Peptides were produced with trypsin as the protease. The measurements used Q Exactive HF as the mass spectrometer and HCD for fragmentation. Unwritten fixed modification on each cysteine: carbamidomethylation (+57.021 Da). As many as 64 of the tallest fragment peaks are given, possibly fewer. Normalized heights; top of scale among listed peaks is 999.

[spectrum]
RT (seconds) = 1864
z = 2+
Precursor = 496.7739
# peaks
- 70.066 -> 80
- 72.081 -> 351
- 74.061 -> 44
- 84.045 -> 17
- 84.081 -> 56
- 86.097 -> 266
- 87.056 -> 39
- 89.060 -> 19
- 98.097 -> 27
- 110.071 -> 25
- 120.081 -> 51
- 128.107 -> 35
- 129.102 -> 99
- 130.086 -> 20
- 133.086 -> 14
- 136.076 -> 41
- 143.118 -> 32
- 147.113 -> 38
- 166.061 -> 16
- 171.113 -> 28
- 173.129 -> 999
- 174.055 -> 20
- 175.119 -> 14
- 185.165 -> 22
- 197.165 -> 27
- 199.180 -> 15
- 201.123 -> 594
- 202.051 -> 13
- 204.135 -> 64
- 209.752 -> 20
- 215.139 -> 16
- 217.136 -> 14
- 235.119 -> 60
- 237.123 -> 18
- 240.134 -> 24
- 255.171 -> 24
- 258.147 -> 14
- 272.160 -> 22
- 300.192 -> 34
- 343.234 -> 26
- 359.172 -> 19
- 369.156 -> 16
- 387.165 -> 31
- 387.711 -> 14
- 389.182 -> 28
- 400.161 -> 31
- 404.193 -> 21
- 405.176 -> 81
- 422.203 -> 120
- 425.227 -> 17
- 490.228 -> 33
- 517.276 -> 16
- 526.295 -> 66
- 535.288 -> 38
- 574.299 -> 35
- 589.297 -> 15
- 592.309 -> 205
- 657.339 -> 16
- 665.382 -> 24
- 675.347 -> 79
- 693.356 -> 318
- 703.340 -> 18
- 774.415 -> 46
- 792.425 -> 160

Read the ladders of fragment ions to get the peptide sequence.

The precursor is at m/z 496.7739, its charge is 2+, and its neutral mass is 991.533 Da.

y series, C-terminal residue first, counted from water plus a proton (19.018):
y1 147.113: +128.095 = K
y2 204.135: +57.022 = G
y(n) 422.203: +218.068 = a gap that fits A + M(+15.99), or M + S (order open)
y(n) 535.288: +113.085 = L/I
y(n) 592.309: +57.021 = G
y(n) 693.356: +101.047 = T
y(n) 792.425: +99.069 = V
The last y ion falls 200.12 short of MH+, which corresponds to a gap that fits L/I + S, or T + V (order open)

b-ion series, N-terminus onward, starting at 1.007 (a proton):
b2 201.123: +200.116 = a gap that fits L/I + S, or T + V (order open)
b3 300.192: +99.069 = V

The steps fix [200.116]VTGL[218.068]GK, where a mass stands for residues that they leave open. Any L could be I.

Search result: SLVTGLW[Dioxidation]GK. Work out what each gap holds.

SL weighs 200.116, for the gap of 200.116.
W[Dioxidation] weighs 218.069, for the gap of 218.068.
Its calculated mass is 991.534 Da, and the precursor gives 991.533.

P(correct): 0.90
Fragment ions:
72.08,immonium V
74.06,immonium T
84.08,immonium K-NH3
86.10,immonium L/I
129.10,y1-H2O
130.09,y1-NH3
143.12,GL-CO internal
147.11,y1
171.11,GL internal
173.13,a2
201.12,b2
204.14,y2
240.13,VTG-H2O internal
258.15,VTG internal
272.16,TGL internal
300.19,b3
387.71,y7-H2O²⁺
389.18,GLW[Dioxidation] internal
404.19,y3-H2O
405.18,y3-NH3
422.20,y3
490.23,TGLW[Dioxidation] internal
517.28,y4-H2O
535.29,y4
592.31,y5
675.35,y6-H2O
693.36,y6
774.42,y7-H2O
792.43,y7